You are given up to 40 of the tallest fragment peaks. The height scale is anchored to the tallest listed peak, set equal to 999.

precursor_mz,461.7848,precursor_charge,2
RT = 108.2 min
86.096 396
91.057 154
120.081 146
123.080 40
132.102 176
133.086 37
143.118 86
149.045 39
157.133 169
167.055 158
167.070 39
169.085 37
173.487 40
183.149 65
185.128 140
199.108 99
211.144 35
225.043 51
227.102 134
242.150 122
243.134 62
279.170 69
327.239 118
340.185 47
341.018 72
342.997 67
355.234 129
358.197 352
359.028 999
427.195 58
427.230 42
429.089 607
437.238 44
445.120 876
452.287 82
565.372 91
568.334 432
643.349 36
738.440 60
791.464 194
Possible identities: {"ALGIPLPEL": "80%", "ALGIPLPEI": "20%"}
Leucine and isoleucine cannot be told apart here.
Neutral mass: 921.555 Da
Ion assignments (top candidate):
86.096 396 (imm. L/I)
91.057 154 (n/a)
120.081 146 (n/a)
123.080 40 (n/a)
132.102 176 (y1)
133.086 37 (n/a)
143.118 86 (n/a)
149.045 39 (n/a)
157.133 169 (a2)
167.055 158 (n/a)
167.070 39 (n/a)
169.085 37 (n/a)
173.487 40 (n/a)
183.149 65 (n/a)
185.128 140 (b2)
199.108 99 (n/a)
211.144 35 (n/a)
225.043 51 (n/a)
227.102 134 (n/a)
242.150 122 (b3)
243.134 62 (y2-H2O)
279.170 69 (n/a)
327.239 118 (a4)
340.185 47 (y3-H2O)
341.018 72 (n/a)
342.997 67 (n/a)
355.234 129 (b4)
358.197 352 (y3)
359.028 999 (n/a)
427.195 58 (n/a)
427.230 42 (n/a)
429.089 607 (n/a)
437.238 44 (PLPE internal)
445.120 876 (n/a)
452.287 82 (b5)
565.372 91 (b6)
568.334 432 (y5)
643.349 36 (n/a)
738.440 60 (y7)
791.464 194 (b8)

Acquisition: Sample: Homo sapiens. Conditions of this sample: run type: fraction series; strain: SK-N-MC expressing HLA-A*02:01; material: cells; health: Ewing sarcoma; treatment: untreated; extract: HLA class I peptides (bb7.2 immunoprecipitation); fraction: 10. These are peptides measured without any protease digest. Instrument used: Orbitrap Fusion.